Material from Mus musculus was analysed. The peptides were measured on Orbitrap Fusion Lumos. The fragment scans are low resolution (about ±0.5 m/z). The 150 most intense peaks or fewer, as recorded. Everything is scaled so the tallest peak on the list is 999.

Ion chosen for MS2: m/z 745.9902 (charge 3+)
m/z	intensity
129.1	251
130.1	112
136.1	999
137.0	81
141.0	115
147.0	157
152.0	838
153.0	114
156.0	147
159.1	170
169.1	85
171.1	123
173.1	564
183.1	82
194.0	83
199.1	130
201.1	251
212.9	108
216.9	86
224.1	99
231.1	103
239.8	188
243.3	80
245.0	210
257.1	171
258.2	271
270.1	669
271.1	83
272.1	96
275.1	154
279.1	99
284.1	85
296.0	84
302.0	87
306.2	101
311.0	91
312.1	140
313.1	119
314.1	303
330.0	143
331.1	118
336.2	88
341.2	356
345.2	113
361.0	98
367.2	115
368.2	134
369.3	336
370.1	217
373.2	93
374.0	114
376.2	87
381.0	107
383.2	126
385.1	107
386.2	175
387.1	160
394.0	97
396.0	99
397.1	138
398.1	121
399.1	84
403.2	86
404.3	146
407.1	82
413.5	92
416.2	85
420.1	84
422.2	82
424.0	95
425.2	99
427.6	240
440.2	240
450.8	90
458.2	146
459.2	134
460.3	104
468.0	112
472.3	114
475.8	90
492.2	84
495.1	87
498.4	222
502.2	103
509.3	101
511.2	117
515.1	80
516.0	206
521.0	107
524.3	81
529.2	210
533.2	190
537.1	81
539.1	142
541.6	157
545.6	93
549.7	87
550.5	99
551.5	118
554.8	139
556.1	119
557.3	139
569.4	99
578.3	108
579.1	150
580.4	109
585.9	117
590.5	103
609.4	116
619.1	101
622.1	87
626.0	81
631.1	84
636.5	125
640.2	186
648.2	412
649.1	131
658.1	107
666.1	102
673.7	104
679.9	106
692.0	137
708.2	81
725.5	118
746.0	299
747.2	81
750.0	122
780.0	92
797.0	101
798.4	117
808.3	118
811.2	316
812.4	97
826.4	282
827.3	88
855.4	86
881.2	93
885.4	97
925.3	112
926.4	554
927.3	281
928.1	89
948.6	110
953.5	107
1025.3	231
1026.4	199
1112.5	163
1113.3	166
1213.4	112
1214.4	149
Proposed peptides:
1. SLS[+79.9663]VPTDSGVTSVDYDEEQK	weak
2. SLSVPTDS[+79.9663]GVTSVDYDEEQK	very weak
3. SLSVPT[+79.9663]DSGVTSVDYDEEQK	very weak
4. SLSVPTDSGVT[+79.9663]SVDYDEEQK	very weak
Protein: NHS-like protein 2 (Nhsl2, B1AXH1)
Protein's organism: Mus musculus
Fragment ions, taking the likeliest candidate:
- 136.1: imm Y
- 270.1: b3-H3PO4
- 173.1: a2
- 926.4: y7
- 648.2: y5
- 369.3: b4-H3PO4
- 811.2: y6
- 927.3: y7 isotope
- 201.1: b2
- 1025.3: y8
- 533.2: y4
- 1112.5: y9
- 147.0: y1
- 275.1: y2
- 404.3: y3
- 649.1: y5 isotope
- 1213.4: y10
- 885.4: y16++
- 812.4: y6 isotope